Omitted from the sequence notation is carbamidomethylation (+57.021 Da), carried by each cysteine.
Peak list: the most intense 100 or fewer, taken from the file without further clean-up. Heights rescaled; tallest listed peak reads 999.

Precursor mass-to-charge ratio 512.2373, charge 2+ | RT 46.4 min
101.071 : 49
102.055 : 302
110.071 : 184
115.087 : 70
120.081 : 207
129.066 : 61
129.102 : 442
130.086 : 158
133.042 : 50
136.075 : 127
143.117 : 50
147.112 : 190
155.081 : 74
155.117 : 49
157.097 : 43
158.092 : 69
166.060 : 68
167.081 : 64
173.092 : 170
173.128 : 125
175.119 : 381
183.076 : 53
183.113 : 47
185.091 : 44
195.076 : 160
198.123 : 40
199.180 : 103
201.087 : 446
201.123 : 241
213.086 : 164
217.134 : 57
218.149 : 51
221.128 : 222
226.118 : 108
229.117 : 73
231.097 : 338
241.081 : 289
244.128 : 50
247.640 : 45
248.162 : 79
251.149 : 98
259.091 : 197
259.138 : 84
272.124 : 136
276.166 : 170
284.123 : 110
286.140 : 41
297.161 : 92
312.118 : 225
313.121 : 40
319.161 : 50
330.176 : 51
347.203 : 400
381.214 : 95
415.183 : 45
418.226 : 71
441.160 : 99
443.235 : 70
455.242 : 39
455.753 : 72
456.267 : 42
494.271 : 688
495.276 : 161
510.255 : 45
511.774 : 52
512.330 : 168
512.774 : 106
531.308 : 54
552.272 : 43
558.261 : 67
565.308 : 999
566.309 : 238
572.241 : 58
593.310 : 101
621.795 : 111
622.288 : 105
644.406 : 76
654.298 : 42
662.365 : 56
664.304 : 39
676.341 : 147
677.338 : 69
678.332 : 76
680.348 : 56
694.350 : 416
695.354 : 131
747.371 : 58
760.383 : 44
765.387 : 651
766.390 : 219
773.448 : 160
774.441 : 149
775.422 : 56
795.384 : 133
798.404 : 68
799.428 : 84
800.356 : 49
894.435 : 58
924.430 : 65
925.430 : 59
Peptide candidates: {"EEAEAFATR": "very high, 99%"}
Mods: none; Formula: C43H66N12O17; Calculated mass: 1022.4669 Da; Error: -6.7 ppm; Share of listed intensity explained: 55%; Bonds covered: 8 of 8; Protein match: Paramyosin (DPMN_112278, A0A9D4QQI0); Residues: 721-729; Peptide ends: one end was not made by the enzyme
Matched peaks: 565.31 -> y5, 494.27 -> y4, 765.39 -> y7, 201.09 -> internal EA, 694.35 -> y6, 347.20 -> y3, 175.12 -> y1, 231.10 -> a2, 102.06 -> a1, 241.08 -> b2-H2O, 566.31 -> y5 M+1, 312.12 -> b3-H2O, 766.39 -> y7 M+1, 120.08 -> F immonium, 259.09 -> b2, 173.09 -> internal AT, 276.17 -> y2, 495.28 -> y4 M+1, 676.34 -> y6-H2O, 272.12 -> internal AEA, 695.35 -> y6 M+1, 441.16 -> b4-H2O, 259.14 -> y2-NH3, 155.08 -> internal AT-H2O, 677.34 -> y6-H2O M+1, 158.09 -> y1-NH3, 747.37 -> y7-H2O, 894.44 -> y8, 183.08 -> internal EA-H2O, 330.18 -> y3-NH3, 247.64 -> y4^2, 313.12 -> b3-H2O M+1

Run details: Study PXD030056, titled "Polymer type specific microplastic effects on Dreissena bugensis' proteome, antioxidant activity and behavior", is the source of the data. This one is from Dreissena rostriformis bugensis. Sample details: material: digestive gland. Protease for the digest: trypsin. The spectra were recorded on Q Exactive HF-X.